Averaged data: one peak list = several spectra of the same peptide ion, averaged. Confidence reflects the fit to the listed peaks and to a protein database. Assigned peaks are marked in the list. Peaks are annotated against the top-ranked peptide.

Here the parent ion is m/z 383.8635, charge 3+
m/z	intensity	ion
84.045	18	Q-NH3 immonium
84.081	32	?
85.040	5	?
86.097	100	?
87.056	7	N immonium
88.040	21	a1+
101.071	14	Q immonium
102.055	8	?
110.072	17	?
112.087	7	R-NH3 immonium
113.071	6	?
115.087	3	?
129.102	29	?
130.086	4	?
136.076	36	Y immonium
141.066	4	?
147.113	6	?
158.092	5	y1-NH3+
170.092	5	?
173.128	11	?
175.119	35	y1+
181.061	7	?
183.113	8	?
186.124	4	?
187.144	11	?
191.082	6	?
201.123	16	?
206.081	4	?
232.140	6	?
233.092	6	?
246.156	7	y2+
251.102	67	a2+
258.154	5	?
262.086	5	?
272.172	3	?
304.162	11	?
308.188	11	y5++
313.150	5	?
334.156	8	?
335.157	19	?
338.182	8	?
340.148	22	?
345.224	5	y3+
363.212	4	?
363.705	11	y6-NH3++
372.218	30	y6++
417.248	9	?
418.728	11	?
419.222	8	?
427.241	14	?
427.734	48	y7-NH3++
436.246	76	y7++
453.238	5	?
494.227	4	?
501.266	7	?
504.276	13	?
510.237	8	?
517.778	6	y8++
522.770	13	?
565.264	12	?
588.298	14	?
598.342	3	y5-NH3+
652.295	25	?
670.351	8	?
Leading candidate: DYQQNRVAR
Estimated confidence: 99%
Modified residues: none | Calculated mass: 1148.5687 Da | Protein match: Protein YebF (yebF, P33219) | Protein's organism: Escherichia coli

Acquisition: The analysed material came from Escherichia coli. Peptide fragmentation: HCD.